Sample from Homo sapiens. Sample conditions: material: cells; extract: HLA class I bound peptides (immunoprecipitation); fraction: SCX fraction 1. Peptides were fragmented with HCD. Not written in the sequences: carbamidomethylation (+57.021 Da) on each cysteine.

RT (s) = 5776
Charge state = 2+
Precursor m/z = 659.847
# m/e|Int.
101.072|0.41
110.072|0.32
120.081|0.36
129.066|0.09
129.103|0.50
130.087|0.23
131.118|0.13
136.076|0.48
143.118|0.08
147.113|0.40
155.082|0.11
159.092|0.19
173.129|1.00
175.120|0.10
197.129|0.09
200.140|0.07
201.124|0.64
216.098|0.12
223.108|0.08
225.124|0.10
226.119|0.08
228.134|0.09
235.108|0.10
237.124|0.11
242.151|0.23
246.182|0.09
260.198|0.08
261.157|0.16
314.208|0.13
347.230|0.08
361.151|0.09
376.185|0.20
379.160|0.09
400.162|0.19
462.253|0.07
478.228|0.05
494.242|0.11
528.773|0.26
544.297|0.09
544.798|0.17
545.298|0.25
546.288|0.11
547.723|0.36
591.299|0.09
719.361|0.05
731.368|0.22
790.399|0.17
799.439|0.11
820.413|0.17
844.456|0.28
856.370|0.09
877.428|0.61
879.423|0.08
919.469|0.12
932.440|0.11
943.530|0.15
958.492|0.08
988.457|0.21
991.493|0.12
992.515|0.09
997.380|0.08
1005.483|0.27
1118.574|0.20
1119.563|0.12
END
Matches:
1. SIIQSAQQ[Deamidated]DSIK, 90%
2. SIIQSAQ[Deamidated]QDSIK, 5%
Too few site-determining ions to place the modification firmly.
Chemical formula: C55H95N15O22
Theoretical neutral mass: 1317.6776 Da
Neutral mass: 1317.679 Da
Peak labels for the leading candidate: 101.072 -> Imm-Q, 129.103 -> y1-H2O+, 130.087 -> y1-NH3+, 147.113 -> y1+, 173.129 -> a2+, 201.124 -> b2+, 260.198 -> y2+, 314.208 -> b3+, 347.230 -> y3+, 462.253 -> y4+, 494.242 -> y9-H2O++, 591.299 -> y5+, 719.361 -> y6+, 790.399 -> y7+, 877.428 -> y8+, 988.457 -> y9-NH3+, 1005.483 -> y9+, 1118.574 -> y10+